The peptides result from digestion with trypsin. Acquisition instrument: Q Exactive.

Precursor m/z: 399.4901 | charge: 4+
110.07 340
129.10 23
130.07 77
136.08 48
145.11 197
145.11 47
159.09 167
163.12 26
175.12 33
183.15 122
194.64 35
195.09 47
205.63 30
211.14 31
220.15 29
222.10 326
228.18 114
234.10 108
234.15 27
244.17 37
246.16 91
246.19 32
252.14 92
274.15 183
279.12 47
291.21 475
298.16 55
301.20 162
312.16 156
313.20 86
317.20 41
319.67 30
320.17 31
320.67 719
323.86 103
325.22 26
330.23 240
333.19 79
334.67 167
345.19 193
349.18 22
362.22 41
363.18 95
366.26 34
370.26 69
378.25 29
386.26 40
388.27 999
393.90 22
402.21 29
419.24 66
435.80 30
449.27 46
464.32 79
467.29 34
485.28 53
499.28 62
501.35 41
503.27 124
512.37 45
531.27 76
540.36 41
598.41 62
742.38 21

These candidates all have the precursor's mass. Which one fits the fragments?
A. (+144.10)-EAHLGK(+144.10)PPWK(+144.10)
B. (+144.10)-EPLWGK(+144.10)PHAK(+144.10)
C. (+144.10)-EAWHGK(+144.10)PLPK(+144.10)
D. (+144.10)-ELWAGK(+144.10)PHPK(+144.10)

C, peptide (+144.10)-EAWHGK(+144.10)PLPK(+144.10). Matching the b and y ions to the spectrum gives 3 for A, 2 for B, 14 for C and 4 for D.

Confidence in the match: almost certain, 99%
Interpreted peaks:
immonium H	110.07
whole tag	145.11
immonium W	159.09
int. PL-CO	183.15
y2²⁺	194.64
int. HG	195.09
int. PL	211.14
a1	246.16
b1	274.15
y1	291.21
a2	317.20
int. GK(+144.10)	330.23
b6³⁺	333.19
b4²⁺	334.67
b2	345.19
b5²⁺	363.18
y2-H2O	370.26
y2	388.27
y5²⁺	435.80
y6²⁺	464.32
int. HGK(+144.10)	467.29
b6²⁺	499.28
y3	501.35
a3	503.27
b3	531.27
int. GK(+144.10)PL	540.36
y4	598.41